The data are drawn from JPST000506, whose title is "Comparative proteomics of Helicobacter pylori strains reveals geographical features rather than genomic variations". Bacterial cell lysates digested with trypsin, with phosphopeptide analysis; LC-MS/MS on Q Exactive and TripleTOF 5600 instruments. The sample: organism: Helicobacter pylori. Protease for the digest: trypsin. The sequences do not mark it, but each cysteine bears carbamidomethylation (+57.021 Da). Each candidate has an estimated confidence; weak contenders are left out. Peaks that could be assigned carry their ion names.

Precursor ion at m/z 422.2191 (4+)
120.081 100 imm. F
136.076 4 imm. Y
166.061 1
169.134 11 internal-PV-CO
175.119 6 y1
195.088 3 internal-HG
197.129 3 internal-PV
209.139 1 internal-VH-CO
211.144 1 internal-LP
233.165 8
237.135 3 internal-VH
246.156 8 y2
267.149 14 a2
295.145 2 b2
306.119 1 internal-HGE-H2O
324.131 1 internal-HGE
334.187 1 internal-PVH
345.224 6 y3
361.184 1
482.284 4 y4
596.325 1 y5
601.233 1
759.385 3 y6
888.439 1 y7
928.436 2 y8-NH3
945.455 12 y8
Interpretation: FFLPVHGEYNHVAR
Match confidence: almost certain, 99%
Mods: none
Elemental formula: C80H112N22O19
Intensity explained: 94%
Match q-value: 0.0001
Protein: Ribonuclease J (rnj, P56185)
Organism: Helicobacter pylori